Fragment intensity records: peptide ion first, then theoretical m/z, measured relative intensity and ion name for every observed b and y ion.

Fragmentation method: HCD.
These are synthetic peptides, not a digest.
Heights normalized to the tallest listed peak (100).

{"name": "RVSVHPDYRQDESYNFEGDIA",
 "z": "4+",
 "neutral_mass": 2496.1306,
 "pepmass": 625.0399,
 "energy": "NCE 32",
 "peak_list": [[203.139,20,"y2"],[290.172,11,"b5++"],[343.209,7,"b3"],[396.212,6,"b7++"],[442.277,7,"b4"],[494.908,4,"b12+++"],[523.918,16,"b13+++"],[578.273,27,"b14+++"],[579.336,22,"b5"],[616.287,93,"b15+++"],[665.310,24,"b16+++"],[677.337,12,"b11++"],[708.324,14,"b17+++"],[727.331,6,"b18+++"],[741.858,7,"b12++"],[765.674,10,"b19+++"],[785.374,15,"b13++"],[791.416,16,"b7"],[866.906,38,"b14++"],[923.927,100,"b15++"],[997.461,21,"b16++"]]}

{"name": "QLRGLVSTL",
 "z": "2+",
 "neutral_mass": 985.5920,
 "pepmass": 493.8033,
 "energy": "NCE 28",
 "peak_list": [[132.102,49,"y1"],[233.150,70,"y2"],[242.150,2,"b2"],[284.682,4,"b5++"],[320.182,11,"y3"],[334.216,5,"b6++"],[377.732,7,"b7++"],[398.251,3,"b3"],[419.250,19,"y4"],[428.256,6,"b8++"],[568.357,25,"b5"],[667.425,100,"b6"],[745.457,8,"y7"],[754.457,81,"b7"],[855.505,38,"b8"]]}

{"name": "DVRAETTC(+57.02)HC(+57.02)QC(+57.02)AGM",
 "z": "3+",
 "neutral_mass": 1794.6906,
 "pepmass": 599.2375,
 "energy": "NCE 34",
 "peak_list": [[150.058,100,"y1"],[207.080,75,"y2"],[215.103,1,"b2"],[278.117,6,"y3"],[286.145,2,"b5++"],[336.669,2,"b6++"],[371.204,4,"b3"],[438.148,2,"y4"],[442.241,2,"b4"],[535.738,19,"b9++"],[571.283,11,"b5"],[615.753,37,"b10++"],[672.331,7,"b6"],[679.782,78,"b11++"],[759.798,56,"b12++"],[773.379,7,"b7"],[795.316,19,"b13++"],[823.827,26,"b14++"],[933.409,17,"b8"],[1070.468,15,"b9"],[1230.499,2,"b10"]]}